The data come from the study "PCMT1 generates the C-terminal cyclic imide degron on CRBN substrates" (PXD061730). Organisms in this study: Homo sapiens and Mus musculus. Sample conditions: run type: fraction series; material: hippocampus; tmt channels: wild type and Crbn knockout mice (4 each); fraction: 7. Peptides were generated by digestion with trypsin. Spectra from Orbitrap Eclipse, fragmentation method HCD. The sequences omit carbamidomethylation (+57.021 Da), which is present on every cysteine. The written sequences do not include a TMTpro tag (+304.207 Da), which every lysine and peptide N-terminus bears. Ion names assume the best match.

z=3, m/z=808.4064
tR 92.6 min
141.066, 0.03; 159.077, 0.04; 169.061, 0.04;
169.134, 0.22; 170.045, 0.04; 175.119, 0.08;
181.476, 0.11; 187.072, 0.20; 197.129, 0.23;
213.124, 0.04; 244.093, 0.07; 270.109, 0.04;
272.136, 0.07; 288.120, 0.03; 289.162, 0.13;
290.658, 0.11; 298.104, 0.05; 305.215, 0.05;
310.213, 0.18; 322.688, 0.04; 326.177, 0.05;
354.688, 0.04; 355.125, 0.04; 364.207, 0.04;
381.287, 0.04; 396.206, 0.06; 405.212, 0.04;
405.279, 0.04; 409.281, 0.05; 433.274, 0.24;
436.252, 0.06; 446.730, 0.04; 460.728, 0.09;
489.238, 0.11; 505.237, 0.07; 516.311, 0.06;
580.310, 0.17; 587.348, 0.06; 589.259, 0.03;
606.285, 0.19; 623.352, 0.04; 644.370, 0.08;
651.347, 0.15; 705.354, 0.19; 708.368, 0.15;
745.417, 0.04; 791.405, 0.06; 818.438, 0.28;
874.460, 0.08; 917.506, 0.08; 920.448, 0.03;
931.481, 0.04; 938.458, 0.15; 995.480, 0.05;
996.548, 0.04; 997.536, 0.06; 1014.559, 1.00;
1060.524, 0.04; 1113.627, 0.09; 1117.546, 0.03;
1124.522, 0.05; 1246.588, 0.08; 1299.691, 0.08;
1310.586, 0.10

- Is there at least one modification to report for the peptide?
  Yes, the following: oxidation on M2.

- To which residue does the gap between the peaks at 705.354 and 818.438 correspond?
  Gap 113.084: leucine or isoleucine (L/I), residue mass 113.084.

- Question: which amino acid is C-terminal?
  R (arginine).

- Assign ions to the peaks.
  y1 +R 175.12; y2 +N 289.16; y4 +SE 505.24; y5 +T 606.29; y6 +V 705.35; y7 +L 818.44; y8 +V 917.51; y9 +P 1014.56; y10 +V 1113.63; y12 +GE 1299.69; b1 +Q 433.27; b2 +M[+15.9949] 580.31; b3 +A 651.35; b4 +G 708.37; b6 +TE 938.46; b7 +G 995.48; b8 +E 1124.52; b10 +GE 1310.59; y2-NH3 272.14; y5-NH3 589.26; y9-H2O 996.55; y9-NH3 997.54; b2-CH4SO 516.31; b3-CH4SO 587.35; b4-CH4SO 644.37; b5-CH4SO 745.42; b5-H2O 791.41; b6-CH4SO 874.46; b6-H2O 920.45; b7-CH4SO 931.48; b8-CH4SO 1060.52; b9-CH4SO 1117.55; b10-CH4SO 1246.59; a1 405.28; a3 623.35; internal GT-H2O 141.07; internal GT 159.08; internal EG-H2O 169.06; internal VP-CO 169.13; internal EG 187.07; internal VP 197.13; internal EN 244.09; internal GTE-H2O 270.11; internal GTE 288.12; internal PVL 310.21; internal VPVL 409.28; cleaved tag 305.22

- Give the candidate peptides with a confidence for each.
  QM[+15.9949]AGTEGEGEVPVLVTSENR
Certainty: high, 99%

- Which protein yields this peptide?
  Ankyrin-2 (Ank2, Q8C8R3, Mus musculus), residues 2598 to 2617.